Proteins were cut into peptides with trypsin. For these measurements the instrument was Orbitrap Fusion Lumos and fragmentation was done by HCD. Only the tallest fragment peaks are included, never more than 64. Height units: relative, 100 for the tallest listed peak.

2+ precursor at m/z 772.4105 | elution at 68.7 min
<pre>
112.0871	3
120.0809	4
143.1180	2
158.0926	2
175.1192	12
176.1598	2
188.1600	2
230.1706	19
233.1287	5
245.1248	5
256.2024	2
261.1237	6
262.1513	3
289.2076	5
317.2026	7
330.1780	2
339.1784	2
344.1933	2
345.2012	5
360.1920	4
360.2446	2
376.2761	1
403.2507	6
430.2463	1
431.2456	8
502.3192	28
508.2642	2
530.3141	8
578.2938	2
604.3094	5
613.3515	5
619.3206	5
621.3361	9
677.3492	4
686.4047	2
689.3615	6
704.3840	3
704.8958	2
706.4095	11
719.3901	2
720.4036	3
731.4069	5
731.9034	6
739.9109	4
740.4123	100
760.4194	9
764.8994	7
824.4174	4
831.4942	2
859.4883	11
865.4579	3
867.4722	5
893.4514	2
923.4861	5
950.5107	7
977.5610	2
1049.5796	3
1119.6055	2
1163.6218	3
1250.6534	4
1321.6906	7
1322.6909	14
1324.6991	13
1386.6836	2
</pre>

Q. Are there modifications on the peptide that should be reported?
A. Yes, the following: a TMT 6/10/11-plex tag on the N-terminus and oxidation on M4.

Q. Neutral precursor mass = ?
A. Result 1542.806 Da; calc: (m/z − 1.00728) × 2.

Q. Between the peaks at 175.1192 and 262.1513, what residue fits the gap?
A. Gap 87.0321: serine (S), residue mass 87.0320.

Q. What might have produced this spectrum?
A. (tmt)-SNVM(ox)FVPYVSR (almost certain, 99%)

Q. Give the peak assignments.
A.
175.12,y1+
262.15,y2+
621.34,y5+
720.40,y6+
867.47,y7+
317.20,b1+
431.25,b2+
530.31,b3+
677.35,b4+
824.42,b5+
923.49,b6+
158.09,y1-NH3+
245.12,y2-NH3+
344.19,y3-NH3+
604.31,y5-NH3+
950.51,y8-CH4SO+
1049.58,y9-CH4SO+
1163.62,y10-CH4SO+
613.35,b4-CH4SO+
760.42,b5-CH4SO+
859.49,b6-CH4SO+
1119.61,b8-CH4SO+
289.21,a1+
403.25,a2+
502.32,a3+
740.41,precursor-CH4SO++
360.19,internal VPY
112.09,imm(R-NH3)
120.08,imm(F)
230.17,tag ion

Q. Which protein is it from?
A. NAD(P)H-quinone oxidoreductase subunit H (ndhH, Q31ME6), residues 59 to 69.

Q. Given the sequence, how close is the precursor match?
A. m/z (calc) = 772.4106; error = -0.2 ppm.

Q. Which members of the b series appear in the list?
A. b1, b2, b3, b4, b5 and b6.

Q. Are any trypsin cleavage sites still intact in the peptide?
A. No.